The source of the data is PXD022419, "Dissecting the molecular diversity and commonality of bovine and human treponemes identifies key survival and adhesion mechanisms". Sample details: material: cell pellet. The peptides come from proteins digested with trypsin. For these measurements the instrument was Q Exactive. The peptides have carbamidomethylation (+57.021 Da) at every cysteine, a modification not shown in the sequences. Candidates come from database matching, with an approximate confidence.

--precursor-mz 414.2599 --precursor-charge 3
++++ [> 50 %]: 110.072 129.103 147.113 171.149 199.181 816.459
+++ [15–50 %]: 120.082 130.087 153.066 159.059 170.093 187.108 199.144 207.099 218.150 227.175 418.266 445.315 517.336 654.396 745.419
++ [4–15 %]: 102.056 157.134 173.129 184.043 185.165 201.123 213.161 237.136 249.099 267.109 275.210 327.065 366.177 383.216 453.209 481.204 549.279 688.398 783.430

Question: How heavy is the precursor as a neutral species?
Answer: The value is 1239.758 Da, the product of (m/z − 1.00728) and 3.

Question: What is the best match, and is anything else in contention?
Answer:
1. VVLIAGGGEGLKK [99%]

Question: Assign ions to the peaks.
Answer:
E immonium 102.056
y1-H2O 129.103
y1-NH3 130.087
y1 147.113
a2 171.149
b2 199.144
y2 275.210
y4 445.315
y7 688.398
y8 745.419
y9 816.459

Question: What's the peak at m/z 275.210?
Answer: The peak at m/z 275.210 is assigned to y2, which represents the last 2 residues (KK), charge 1+.

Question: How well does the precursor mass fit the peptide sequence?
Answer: Compared with the calculated m/z (414.2590), the error amounts to +2.3 ppm.

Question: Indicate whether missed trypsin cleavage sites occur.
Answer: Yes, 1: after K12.